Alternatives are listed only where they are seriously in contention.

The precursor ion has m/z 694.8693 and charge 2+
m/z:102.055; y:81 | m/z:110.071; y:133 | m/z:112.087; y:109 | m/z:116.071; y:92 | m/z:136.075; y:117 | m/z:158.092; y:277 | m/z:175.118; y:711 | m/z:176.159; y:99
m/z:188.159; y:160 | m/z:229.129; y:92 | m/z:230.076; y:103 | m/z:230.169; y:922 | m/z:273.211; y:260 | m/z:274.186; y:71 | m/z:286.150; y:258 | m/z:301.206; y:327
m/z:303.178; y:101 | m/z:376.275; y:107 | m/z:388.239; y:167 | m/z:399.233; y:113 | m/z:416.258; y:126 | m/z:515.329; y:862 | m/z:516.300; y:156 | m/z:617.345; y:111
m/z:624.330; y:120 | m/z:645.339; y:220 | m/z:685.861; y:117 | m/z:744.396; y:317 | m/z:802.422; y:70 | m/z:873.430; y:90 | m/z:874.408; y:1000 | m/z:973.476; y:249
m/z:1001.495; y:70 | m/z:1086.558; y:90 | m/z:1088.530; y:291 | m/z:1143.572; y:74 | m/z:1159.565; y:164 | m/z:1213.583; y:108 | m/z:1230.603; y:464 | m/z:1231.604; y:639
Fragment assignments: 175.118 (y1 +R) | 303.178 (y3 +GA) | 416.258 (y4 +L) | 515.329 (y5 +V) | 744.396 (y8 +GGD) | 873.430 (y9 +E) | 1001.495 (y10 +Q) | 1088.530 (y11 +S) | 301.206 (b1 +[+229.1629]-A) | 388.239 (b2 +S) | 516.300 (b3 +Q) | 645.339 (b4 +E) | 874.408 (b7 +GGD) | 973.476 (b8 +V) | 1086.558 (b9 +L) | 1143.572 (b10 +G) | 158.092 (y1-17) | 229.129 (y2-17) | 286.150 (y3-17) | 399.233 (y4-17) | 273.211 (a1) | 617.345 (a4) | 685.861 (precursor-18^2) | 230.076 (internal GGD) | 102.055 (immonium E) | 112.087 (immonium R-17) | 230.169 (intact tag)
Best candidate: [+229.1629]-ASQEGGDVLGAR
Match confidence: near certain
PTMs: a TMT 6/10/11-plex tag on the N-terminus | Formula: C54[13C]4H98N17[15N]O21 | Bonds covered: 9 of 11 | Organism: Homo sapiens | Measured neutral mass: 1387.724 Da | Order not shown by the fragments: G5-D7

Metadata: Taxon: Homo sapiens. Sample conditions: strain: A549; material: cells; time: 3 days after transfection; medium: DMEM with 10% fetal calf serum; mixed conditions: siControl and siKMT9alpha knock-down, 4 replicates each. Protein cleavage by trypsin. The instrument in this experiment was Q Exactive; ions were fragmented by HCD.